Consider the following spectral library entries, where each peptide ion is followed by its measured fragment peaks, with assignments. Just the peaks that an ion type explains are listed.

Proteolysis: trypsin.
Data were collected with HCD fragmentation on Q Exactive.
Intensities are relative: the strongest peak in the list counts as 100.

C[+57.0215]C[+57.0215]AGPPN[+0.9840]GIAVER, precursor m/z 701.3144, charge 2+
133.043	26	a1
175.119	45	y1
286.139	14	int(N[+0.9840]GI)
293.073	11	a2
304.160	16	y2
321.067	57	b2
357.176	23	int(N[+0.9840]GIA)
392.104	54	b3
403.229	9	y3
449.125	29	b4
474.265	17	y4
477.254	69	y9^2
759.401	11	y7
856.449	34	y8
953.500	89	y9
1010.522	100	y10
1081.560	76	y11
How sure: 90%

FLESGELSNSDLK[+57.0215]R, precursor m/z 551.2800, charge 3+
120.081	100	imm. F
159.076	5	int(GE-CO)
175.118	18	y1
187.071	16	int(GE)
201.122	6	int(LS)
215.138	6	int(LE-CO)
233.164	59	a2
243.133	7	int(LE)
261.159	18	b2
274.102	11	int(ESG)
300.154	3	int(GEL)
360.234	3	y2
387.187	4	int(LESG)
403.145	5	int(ESGE)
438.728	5	y7^2
473.318	7	y3
495.271	8	y8^2
623.309	4	y11-NH3^2
631.817	16	y11^2
675.374	14	y5
687.334	15	y12-H2O^2
696.339	18	y12^2
752.880	5	y13^2
789.418	16	y6
859.419	5	y7-NH3
876.448	35	y7
989.539	12	y8
How sure: 90%

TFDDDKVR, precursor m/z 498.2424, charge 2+
72.081	3	imm. V
74.060	11	a1
84.081	2	imm. K-NH3
120.081	12	imm. F
158.093	1	y1-NH3
175.118	14	y1
221.127	100	a2
231.112	1	b2-H2O
235.106	1	int(FD-CO)
249.122	15	b2
259.157	2	y4^2
263.102	3	int(FD)
274.186	4	y2
316.669	3	y5^2
346.139	2	b3-H2O
364.148	4	b3
365.674	1	y6-NH3^2
374.183	11	y6^2
402.281	9	y3
438.713	2	y7-H2O^2
447.717	26	y7^2
489.235	7	precursor-H2O^2
517.307	10	y4
632.333	17	y5
729.350	3	y6-H2O
730.339	4	y6-NH3
747.359	72	y6
894.425	7	y7
How sure: 99%